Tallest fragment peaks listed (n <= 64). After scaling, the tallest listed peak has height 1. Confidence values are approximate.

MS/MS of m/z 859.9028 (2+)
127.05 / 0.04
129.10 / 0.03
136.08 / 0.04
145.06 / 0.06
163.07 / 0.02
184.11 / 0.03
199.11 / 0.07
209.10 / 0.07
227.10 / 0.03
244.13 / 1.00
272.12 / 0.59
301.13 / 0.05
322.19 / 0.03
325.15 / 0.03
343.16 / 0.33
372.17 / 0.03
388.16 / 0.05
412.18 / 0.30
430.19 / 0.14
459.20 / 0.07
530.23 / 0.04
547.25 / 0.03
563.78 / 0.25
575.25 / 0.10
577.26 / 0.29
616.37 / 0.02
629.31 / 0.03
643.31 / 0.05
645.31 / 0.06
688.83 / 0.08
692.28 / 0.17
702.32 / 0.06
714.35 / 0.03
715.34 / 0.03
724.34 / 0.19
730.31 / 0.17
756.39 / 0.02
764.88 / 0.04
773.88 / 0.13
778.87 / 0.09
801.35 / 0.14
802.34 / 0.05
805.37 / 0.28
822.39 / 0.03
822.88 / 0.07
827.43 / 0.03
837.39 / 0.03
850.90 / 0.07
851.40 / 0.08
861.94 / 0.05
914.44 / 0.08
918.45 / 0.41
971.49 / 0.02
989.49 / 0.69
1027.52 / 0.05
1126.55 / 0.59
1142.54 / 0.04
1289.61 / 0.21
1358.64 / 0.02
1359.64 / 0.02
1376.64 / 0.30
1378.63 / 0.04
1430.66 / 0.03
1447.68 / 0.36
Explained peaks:
m/z 163.07: y2
m/z 577.26: y5
m/z 692.28: y6
m/z 805.37: y7
m/z 918.45: y8
m/z 989.49: y9
m/z 1126.55: y10
m/z 563.78: y10^2+
m/z 1289.61: y11
m/z 645.31: y11^2+
m/z 1376.64: y12
m/z 688.83: y12^2+
m/z 1447.68: y13
m/z 724.34: y13^2+
m/z 773.88: y14^2+
m/z 272.12: b2
m/z 343.16: b3
m/z 430.19: b4
m/z 730.31: b6
m/z 801.35: b7
m/z 914.44: b8
m/z 1027.52: b9
m/z 1142.54: b10
m/z 714.35: b12^2+
m/z 778.87: b13^2+
m/z 822.39: b14^2+
m/z 971.49: y9-H2O
m/z 1358.64: y12-H2O
m/z 1430.66: y13-NH3
m/z 715.34: y13-H2O^2+
m/z 764.88: y14-H2O^2+
m/z 325.15: b3-H2O
m/z 412.18: b4-H2O
m/z 575.25: b5-H2O
m/z 145.06: a1
m/z 244.13: a2
m/z 702.32: a6
m/z 850.90: prec-H2O^2+
m/z 209.10: internal-HA
m/z 301.13: internal-YH
m/z 322.19: internal-HAL
m/z 372.17: internal-YHA
m/z 388.16: internal-SYH
m/z 459.20: internal-ASYH
m/z 136.08: Y immonium
m/z 851.40: prec-H2O^2+ isotope
m/z 1359.64: y12-H2O isotope
Likeliest peptide: (cam)-DVASYHALLDREESG
Confidence: 0.75
Runners-up: D(cam)VASYHALLDREESG, 0.15
The peaks do not settle the modification site.
Source protein: Phakinin (BFSP2, Q13515) | Protein positions: 401-415 | Protein's organism: Homo sapiens

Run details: The sample was obtained from Homo sapiens. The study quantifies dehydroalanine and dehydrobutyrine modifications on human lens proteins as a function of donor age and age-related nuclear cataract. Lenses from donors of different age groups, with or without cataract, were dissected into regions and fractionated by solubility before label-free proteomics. Sample conditions: material: lens fiber cells; extract: urea-insoluble fraction. The proteins were cleaved with trypsin. Measured on Q Exactive (HCD).